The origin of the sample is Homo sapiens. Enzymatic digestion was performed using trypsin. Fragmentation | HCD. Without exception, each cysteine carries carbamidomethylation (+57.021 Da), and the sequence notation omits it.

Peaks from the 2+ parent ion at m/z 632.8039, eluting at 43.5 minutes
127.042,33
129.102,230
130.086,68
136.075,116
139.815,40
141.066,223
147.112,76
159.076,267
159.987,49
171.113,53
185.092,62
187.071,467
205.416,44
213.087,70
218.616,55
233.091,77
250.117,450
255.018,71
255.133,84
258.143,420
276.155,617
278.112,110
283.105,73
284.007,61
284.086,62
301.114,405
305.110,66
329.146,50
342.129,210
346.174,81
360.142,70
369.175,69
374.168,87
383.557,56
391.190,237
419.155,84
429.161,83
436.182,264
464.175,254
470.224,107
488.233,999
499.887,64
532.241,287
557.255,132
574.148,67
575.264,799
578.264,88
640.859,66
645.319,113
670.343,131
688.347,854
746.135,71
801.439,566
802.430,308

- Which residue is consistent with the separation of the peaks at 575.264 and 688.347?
  The separation is 113.083, consistent with leucine or isoleucine (L/I) at residue mass 113.084.

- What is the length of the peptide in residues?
  A total of 11 residues.

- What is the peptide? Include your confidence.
  GENYILSPDEK
Certainty: near certain

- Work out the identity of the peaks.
  m/z 488.233: y4
m/z 688.347: y6
m/z 575.264: y5
m/z 276.155: y2
m/z 801.439: y7
m/z 187.071: b2
m/z 250.117: int NY-28
m/z 258.143: y2-18
m/z 301.114: b3
m/z 159.076: a2
m/z 436.182: a4
m/z 464.175: b4
m/z 129.102: y1-18
m/z 342.129: int PDE
m/z 557.255: y5-18
m/z 670.343: y6-18
m/z 136.075: immonium Y
m/z 278.112: int NY
m/z 470.224: y4-18
m/z 429.161: int SPDE
m/z 147.112: y1
m/z 283.105: b3-18
m/z 213.087: int PD
m/z 130.086: y1-17
m/z 185.092: int SP
m/z 284.086: b3-17

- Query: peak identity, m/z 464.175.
  At m/z 464.175 the ion is b4, which denotes the first 4 residues (GENY), charge 1+.

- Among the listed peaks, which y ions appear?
  y1, y2, y4, y5, y6 and y7.